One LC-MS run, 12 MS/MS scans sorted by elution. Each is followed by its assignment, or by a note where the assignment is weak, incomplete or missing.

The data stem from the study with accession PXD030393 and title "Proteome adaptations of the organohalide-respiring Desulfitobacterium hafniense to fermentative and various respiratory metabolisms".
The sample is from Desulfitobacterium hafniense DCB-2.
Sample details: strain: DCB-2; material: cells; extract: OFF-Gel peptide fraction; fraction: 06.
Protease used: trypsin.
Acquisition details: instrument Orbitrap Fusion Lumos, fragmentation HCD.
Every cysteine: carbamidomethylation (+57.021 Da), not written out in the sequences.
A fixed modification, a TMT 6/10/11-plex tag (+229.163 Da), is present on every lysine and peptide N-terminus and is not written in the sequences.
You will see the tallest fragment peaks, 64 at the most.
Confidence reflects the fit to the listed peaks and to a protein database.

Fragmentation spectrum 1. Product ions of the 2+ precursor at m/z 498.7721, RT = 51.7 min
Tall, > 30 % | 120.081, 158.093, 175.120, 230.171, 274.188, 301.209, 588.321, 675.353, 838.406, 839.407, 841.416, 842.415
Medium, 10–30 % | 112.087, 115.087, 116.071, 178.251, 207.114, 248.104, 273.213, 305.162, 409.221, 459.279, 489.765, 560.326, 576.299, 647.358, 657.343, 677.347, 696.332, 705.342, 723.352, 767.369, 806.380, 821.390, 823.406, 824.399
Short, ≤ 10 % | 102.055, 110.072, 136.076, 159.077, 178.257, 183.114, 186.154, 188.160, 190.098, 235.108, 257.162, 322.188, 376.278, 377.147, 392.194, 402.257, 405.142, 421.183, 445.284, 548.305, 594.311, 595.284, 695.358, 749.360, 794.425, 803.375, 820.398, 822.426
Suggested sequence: ATGESFR, probability 99%
Precursor mass error: +5.8 ppm
Share of listed intensity explained: 49%
Peak labels:
* 175.12 = y1
* 322.19 = y2
* 409.22 = y3
* 595.28 = y5
* 696.33 = y6
* 301.21 = b1
* 402.26 = b2
* 459.28 = b3
* 588.32 = b4
* 675.35 = b5
* 822.43 = b6
* 158.09 = y1-17
* 305.16 = y2-17
* 392.19 = y3-17
* 657.34 = b5-18
* 273.21 = a1
* 560.33 = a4
* 647.36 = a5
* 794.43 = a6
* 489.77 = precursor-18^2
* 102.06 = imm(E)
* 112.09 = imm(R-17)
* 120.08 = imm(F)
* 230.17 = whole tag

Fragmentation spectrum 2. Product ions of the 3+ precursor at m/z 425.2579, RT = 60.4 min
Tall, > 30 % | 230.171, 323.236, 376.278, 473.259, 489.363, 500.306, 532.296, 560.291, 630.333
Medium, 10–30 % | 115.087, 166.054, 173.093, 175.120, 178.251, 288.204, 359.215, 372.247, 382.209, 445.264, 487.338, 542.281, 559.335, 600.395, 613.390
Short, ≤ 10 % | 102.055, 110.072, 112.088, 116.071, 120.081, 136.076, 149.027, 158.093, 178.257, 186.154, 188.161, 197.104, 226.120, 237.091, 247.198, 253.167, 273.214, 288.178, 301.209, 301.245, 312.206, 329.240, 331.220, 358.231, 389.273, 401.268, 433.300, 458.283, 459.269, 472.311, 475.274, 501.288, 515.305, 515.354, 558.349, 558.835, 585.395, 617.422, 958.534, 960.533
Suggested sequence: ENSPQLK, probability 99%
Precursor mass error: +5.9 ppm
Share of listed intensity explained: 43%
Peak labels:
* 376.28 = y1
* 489.36 = y2
* 617.42 = y3
* 458.28 = y6^2
* 359.22 = b1
* 473.26 = b2
* 560.29 = b3
* 600.40 = y3-17
* 542.28 = b3-18
* 331.22 = a1
* 445.26 = a2
* 532.30 = a3
* 102.06 = imm(E)
* 230.17 = whole tag

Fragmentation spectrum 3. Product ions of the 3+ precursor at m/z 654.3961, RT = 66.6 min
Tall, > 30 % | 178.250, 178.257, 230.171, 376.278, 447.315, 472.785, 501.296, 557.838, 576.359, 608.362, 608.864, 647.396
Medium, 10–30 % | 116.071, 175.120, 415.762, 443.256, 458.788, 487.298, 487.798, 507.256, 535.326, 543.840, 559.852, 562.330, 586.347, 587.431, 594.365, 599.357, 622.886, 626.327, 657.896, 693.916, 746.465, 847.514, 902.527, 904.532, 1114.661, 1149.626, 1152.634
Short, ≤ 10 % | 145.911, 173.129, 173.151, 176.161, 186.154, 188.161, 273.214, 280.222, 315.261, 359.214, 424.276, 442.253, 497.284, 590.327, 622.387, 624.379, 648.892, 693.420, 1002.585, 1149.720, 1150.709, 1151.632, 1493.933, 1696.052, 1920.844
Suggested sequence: KENNGLTVAEAK, probability 99%
Precursor mass error: +5.2 ppm
Share of listed intensity explained: 51%
Peak labels:
* 376.28 = y1
* 447.32 = y2
* 576.36 = y3
* 647.40 = y4
* 746.47 = y5
* 847.51 = y6
* 587.43 = b1
* 415.76 = b3^2
* 472.79 = b4^2
* 501.30 = b5^2
* 1114.66 = b6
* 557.84 = b6^2
* 608.36 = b7^2
* 657.90 = b8^2
* 693.42 = b9^2
* 599.36 = b7-18^2
* 648.89 = b8-18^2
* 230.17 = whole tag
* 608.86 = b7^2 13C
* 693.92 = b9^2 13C

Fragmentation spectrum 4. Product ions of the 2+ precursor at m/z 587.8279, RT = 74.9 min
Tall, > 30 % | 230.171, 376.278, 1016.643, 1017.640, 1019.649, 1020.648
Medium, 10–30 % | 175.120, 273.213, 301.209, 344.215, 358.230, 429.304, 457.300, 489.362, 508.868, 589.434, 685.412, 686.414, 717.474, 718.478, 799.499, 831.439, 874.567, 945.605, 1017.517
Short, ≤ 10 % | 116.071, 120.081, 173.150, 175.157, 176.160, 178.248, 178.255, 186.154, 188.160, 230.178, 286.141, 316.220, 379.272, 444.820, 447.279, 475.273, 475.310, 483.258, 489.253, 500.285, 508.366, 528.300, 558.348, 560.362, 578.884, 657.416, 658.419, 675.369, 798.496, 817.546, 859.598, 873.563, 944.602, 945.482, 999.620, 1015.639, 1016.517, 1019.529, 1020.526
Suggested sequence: NPSFPLDR, probability 90%
Precursor mass error: +5.7 ppm
Share of listed intensity explained: 19%
Peak labels:
* 175.12 = y1
* 500.29 = y4
* 831.44 = y7
* 344.22 = b1
* 528.30 = b3
* 675.37 = b4
* 483.26 = y4-17
* 316.22 = a1
* 120.08 = imm(F)
* 230.17 = whole tag

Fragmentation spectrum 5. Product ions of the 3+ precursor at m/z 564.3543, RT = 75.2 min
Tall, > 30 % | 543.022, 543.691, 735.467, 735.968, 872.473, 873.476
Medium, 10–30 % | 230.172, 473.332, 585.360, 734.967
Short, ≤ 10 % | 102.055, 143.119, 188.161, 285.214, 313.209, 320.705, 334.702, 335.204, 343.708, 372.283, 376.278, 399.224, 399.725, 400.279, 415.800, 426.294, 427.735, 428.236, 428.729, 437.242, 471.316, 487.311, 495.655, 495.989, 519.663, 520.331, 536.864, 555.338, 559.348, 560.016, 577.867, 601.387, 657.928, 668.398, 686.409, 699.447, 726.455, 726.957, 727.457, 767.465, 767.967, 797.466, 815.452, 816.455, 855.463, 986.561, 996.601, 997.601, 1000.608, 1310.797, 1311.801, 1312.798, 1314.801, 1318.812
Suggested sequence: M[+15.9949]LEIEKPK, probability 80%; else M[+15.9949]EILEKPK, probability 10%
Peak labels under the best match:
* 376.28 = y1
* 473.33 = y2
* 415.80 = y3^2
* 536.86 = y5^2
* 601.39 = y6^2
* 657.93 = y7^2
* 471.32 = y4-18^2
* 426.29 = b2-64
* 555.34 = b3-64
* 797.47 = b5-64
* 543.02 = precursor-64^3
* 102.06 = imm(E)
* 230.17 = whole tag

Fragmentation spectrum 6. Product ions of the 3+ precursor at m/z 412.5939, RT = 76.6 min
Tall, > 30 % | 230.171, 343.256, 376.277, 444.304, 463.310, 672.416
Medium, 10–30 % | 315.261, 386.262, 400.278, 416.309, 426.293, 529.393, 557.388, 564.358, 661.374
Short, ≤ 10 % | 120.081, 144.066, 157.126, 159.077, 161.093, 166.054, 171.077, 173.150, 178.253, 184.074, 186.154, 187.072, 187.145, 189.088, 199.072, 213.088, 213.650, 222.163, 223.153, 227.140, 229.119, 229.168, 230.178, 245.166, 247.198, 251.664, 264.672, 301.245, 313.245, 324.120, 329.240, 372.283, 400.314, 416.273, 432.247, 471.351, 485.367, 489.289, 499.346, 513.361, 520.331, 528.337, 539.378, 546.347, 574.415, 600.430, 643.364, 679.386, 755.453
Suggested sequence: ITIDTSK, probability 99%
Precursor mass error: +4.9 ppm
Share of listed intensity explained: 75%
Peak labels:
* 376.28 = y1
* 463.31 = y2
* 564.36 = y3
* 679.39 = y4
* 343.26 = b1
* 444.30 = b2
* 557.39 = b3
* 672.42 = b4
* 223.15 = y2-18^2
* 546.35 = y3-18
* 661.37 = y4-18
* 426.29 = b2-18
* 539.38 = b3-18
* 755.45 = b5-18
* 315.26 = a1
* 416.31 = a2
* 529.39 = a3
* 161.09 = TS-28 internal
* 171.08 = TS-18 internal
* 189.09 = TS internal
* 229.12 = ID internal
* 230.17 = whole tag

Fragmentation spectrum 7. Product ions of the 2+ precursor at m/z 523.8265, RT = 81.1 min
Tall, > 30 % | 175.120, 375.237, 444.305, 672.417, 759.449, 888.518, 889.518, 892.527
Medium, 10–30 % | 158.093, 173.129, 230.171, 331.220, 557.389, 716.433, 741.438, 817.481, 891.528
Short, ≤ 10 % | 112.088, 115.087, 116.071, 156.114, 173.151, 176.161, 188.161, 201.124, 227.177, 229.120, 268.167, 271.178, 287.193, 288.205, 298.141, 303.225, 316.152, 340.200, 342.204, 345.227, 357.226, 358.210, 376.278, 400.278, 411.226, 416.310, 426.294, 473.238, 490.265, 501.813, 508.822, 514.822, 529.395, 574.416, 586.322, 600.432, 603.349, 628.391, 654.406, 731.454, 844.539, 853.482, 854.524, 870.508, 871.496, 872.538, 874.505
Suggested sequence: TLIDSIR, probability 99%
Precursor mass error: +4.8 ppm
Share of listed intensity explained: 71%
Peak labels:
* 175.12 = y1
* 288.21 = y2
* 375.24 = y3
* 490.27 = y4
* 603.35 = y5
* 716.43 = y6
* 331.22 = b1
* 444.31 = b2
* 557.39 = b3
* 672.42 = b4
* 759.45 = b5
* 872.54 = b6
* 158.09 = y1-17
* 271.18 = y2-17
* 357.23 = y3-18
* 358.21 = y3-17
* 473.24 = y4-17
* 586.32 = y5-17
* 426.29 = b2-18
* 654.41 = b4-18
* 741.44 = b5-18
* 854.52 = b6-18
* 303.23 = a1
* 416.31 = a2
* 529.40 = a3
* 731.45 = a5
* 844.54 = a6
* 514.82 = precursor-18^2
* 173.13 = SI-28 internal
* 201.12 = SI internal
* 227.18 = LI internal
* 229.12 = ID internal
* 298.14 = IDS-18 internal
* 316.15 = IDS internal
* 342.20 = LID internal
* 112.09 = imm(R-17)
* 230.17 = whole tag

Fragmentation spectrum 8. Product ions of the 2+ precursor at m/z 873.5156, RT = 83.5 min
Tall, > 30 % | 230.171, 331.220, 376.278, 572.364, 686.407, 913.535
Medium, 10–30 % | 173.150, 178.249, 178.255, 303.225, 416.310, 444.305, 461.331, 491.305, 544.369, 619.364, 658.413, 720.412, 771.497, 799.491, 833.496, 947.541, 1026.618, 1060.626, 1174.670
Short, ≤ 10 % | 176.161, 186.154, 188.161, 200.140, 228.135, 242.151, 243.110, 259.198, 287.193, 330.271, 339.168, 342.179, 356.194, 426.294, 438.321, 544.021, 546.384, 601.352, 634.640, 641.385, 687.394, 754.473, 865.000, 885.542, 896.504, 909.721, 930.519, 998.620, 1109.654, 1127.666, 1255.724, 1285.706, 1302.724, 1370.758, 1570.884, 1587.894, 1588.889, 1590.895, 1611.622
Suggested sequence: TLQNINLTQDK, probability 99%
Precursor mass error: +4.4 ppm
Share of listed intensity explained: 81%
Peak labels:
* 376.28 = y1
* 491.31 = y2
* 619.36 = y3
* 720.41 = y4
* 833.50 = y5
* 947.54 = y6
* 1060.63 = y7
* 1174.67 = y8
* 1302.72 = y9
* 331.22 = b1
* 444.31 = b2
* 572.36 = b3
* 686.41 = b4
* 799.49 = b5
* 913.54 = b6
* 1026.62 = b7
* 1127.67 = b8
* 1255.72 = b9
* 1370.76 = b10
* 601.35 = y3-18
* 930.52 = y6-17
* 1285.71 = y9-17
* 426.29 = b2-18
* 896.50 = b6-17
* 1109.65 = b8-18
* 303.23 = a1
* 416.31 = a2
* 544.37 = a3
* 658.41 = a4
* 771.50 = a5
* 885.54 = a6
* 998.62 = a7
* 865.00 = precursor-17^2
* 200.14 = NI-28 internal
* 228.14 = NI internal
* 242.15 = LQ internal
* 243.11 = QN internal
* 342.18 = NIN internal
* 356.19 = LQN internal
* 230.17 = whole tag

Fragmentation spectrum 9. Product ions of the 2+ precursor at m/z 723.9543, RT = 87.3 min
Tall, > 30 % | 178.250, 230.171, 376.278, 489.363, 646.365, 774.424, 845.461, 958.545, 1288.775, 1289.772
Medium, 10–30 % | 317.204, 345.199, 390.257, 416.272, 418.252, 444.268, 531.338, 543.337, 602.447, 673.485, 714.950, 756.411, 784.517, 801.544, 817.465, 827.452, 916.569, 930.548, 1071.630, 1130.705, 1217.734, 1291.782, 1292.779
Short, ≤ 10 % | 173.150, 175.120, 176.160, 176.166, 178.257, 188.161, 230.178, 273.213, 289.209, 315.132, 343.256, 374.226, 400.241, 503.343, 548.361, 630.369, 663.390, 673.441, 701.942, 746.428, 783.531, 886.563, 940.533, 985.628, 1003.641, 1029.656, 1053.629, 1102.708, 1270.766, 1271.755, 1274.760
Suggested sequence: STIDQALLK, probability 99%
Precursor mass error: +5.6 ppm
Share of listed intensity explained: 68%
Peak labels:
* 376.28 = y1
* 489.36 = y2
* 602.45 = y3
* 673.49 = y4
* 801.54 = y5
* 916.57 = y6
* 1029.66 = y7
* 1130.71 = y8
* 317.20 = b1
* 418.25 = b2
* 531.34 = b3
* 646.37 = b4
* 774.42 = b5
* 845.46 = b6
* 958.55 = b7
* 1071.63 = b8
* 784.52 = y5-17
* 400.24 = b2-18
* 756.41 = b5-18
* 827.45 = b6-18
* 940.53 = b7-18
* 1053.63 = b8-18
* 289.21 = a1
* 390.26 = a2
* 503.34 = a3
* 746.43 = a5
* 817.47 = a6
* 930.55 = a7
* 714.95 = precursor-18^2
* 315.13 = DQA internal
* 230.17 = whole tag

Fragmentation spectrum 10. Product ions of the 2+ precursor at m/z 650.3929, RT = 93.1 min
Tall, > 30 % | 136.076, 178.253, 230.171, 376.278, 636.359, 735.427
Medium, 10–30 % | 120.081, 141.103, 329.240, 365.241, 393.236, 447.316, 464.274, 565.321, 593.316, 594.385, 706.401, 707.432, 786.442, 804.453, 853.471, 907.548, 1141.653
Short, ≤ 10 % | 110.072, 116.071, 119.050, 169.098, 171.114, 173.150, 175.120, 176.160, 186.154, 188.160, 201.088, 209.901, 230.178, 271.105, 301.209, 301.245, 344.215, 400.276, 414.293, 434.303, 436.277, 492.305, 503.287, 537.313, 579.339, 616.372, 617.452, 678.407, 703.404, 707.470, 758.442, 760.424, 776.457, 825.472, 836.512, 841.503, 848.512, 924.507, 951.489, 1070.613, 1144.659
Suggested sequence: YAELFAK, probability 99%
Precursor mass error: +5.6 ppm
Share of listed intensity explained: 49%
Peak labels:
* 376.28 = y1
* 447.32 = y2
* 594.39 = y3
* 707.47 = y4
* 836.51 = y5
* 907.55 = y6
* 393.24 = b1
* 464.27 = b2
* 593.32 = b3
* 706.40 = b4
* 853.47 = b5
* 924.51 = b6
* 365.24 = a1
* 436.28 = a2
* 565.32 = a3
* 678.41 = a4
* 825.47 = a5
* 120.08 = imm(F)
* 136.08 = imm(Y)
* 230.17 = whole tag

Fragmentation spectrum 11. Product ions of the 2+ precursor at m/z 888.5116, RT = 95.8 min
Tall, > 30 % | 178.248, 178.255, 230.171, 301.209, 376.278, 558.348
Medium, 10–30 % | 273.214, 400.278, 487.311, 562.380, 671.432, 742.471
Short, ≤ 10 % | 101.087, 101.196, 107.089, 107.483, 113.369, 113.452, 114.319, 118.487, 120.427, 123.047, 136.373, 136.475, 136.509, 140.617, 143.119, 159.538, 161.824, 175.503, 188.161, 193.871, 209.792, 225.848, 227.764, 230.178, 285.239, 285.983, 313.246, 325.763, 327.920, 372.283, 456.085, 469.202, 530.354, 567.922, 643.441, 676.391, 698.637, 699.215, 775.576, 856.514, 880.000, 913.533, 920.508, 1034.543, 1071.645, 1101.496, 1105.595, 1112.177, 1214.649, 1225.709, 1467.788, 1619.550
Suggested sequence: AVSALANGWDSVK, probability 99%
Precursor mass error: +5.8 ppm
Share of listed intensity explained: 47%
Peak labels:
* 376.28 = y1
* 562.38 = y3
* 920.51 = y6
* 1105.60 = y8
* 301.21 = b1
* 400.28 = b2
* 487.31 = b3
* 558.35 = b4
* 671.43 = b5
* 742.47 = b6
* 856.51 = b7
* 913.53 = b8
* 1214.65 = b10
* 273.21 = a1
* 372.28 = a2
* 530.35 = a4
* 643.44 = a5
* 880.00 = precursor-17^2
* 230.17 = whole tag

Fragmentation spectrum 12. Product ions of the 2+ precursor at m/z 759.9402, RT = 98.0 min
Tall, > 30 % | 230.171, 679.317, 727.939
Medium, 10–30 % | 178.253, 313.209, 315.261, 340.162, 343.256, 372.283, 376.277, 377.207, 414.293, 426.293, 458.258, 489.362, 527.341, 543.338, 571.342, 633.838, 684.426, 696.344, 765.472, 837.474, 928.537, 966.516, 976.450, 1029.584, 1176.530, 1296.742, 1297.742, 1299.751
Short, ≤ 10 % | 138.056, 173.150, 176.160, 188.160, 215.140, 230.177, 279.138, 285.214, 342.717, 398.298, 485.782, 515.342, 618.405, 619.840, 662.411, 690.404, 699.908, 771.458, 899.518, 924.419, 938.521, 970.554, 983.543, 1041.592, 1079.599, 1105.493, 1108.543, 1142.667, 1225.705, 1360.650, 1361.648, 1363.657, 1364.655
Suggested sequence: M[+15.9949]ITYFELK, probability 90%
Precursor mass error: +5.9 ppm
Share of listed intensity explained: 40%
Peak labels:
* 376.28 = y1
* 489.36 = y2
* 618.41 = y3
* 765.47 = y4
* 928.54 = y5
* 1029.58 = y6
* 1142.67 = y7
* 377.21 = b1
* 426.29 = b2-64
* 527.34 = b3-64
* 690.40 = b4-64
* 837.47 = b5-64
* 966.52 = b6-64
* 1079.60 = b7-64
* 727.94 = precursor-64^2
* 230.17 = whole tag